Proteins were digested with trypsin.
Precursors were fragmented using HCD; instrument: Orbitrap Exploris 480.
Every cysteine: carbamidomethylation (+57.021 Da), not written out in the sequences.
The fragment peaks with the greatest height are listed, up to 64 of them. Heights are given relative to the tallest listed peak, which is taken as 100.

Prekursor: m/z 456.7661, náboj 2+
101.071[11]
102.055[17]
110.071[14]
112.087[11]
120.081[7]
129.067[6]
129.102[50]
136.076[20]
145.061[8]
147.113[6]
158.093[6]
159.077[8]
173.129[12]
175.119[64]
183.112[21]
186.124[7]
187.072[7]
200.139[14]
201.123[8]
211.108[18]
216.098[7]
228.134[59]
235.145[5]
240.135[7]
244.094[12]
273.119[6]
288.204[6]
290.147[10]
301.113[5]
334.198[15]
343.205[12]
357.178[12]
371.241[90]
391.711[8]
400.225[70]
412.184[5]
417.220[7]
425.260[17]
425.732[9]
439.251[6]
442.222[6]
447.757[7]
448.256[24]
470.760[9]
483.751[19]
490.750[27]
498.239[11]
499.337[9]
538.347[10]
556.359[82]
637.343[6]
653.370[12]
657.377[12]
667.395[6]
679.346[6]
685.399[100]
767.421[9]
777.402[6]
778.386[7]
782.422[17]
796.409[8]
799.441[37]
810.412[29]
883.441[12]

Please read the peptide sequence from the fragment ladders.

Precursor m/z 456.7661 at 2+ works out to 911.518 Da neutral mass.

For the y series, read from the C-terminus and start from water plus a proton (19.018):
y1 175.119: +156.101 = R
y3 371.241: +196.122 = possibly P + V
y4 499.337: +128.096 = K
y5 556.359: +57.022 = G
y6 685.399: +129.040 = E
y7 799.441: +114.042 = N
The last y ion falls 113.08 short of MH+, which corresponds to L/I

With a proton (1.007) as the starting point, the b ladder from the N-terminus reads:
b2 228.134: +227.127 = possibly A + R, or L/I + N, or Q + V
b3 357.178: +129.044 = E

From these steps alone: LNEGK{196.122}R. L = Leu or Ile.

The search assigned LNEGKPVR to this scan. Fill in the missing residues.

The gap of 196.122 is PV, calculated 196.121.
The whole peptide comes to 911.519 Da, against 911.518 measured.

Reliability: very high, 99%
Labelled peaks:
y1 +R 175.119
y3 +PV 371.241
y4 +K 499.337
y5 +G 556.359
y6 +E 685.399
y6²⁺ 343.205
y7 +N 799.441
y7²⁺ 400.225
b2 +LN 228.134
b3 +E 357.178
y1-NH3 158.093
y6-H2O 667.395
y6-H2O²⁺ 334.198
y7-NH3 782.422
y7-NH3²⁺ 391.711
b2-NH3 211.108
a2 200.139
prec-H2O²⁺ 447.757
prec-NH3²⁺ 448.256
internal-EG-CO 159.077
internal-GK 186.124
internal-EG 187.072
internal-NE-CO 216.098
internal-NE 244.094
internal-NEG 301.113
imm(E) 102.055
imm(R-NH3) 112.087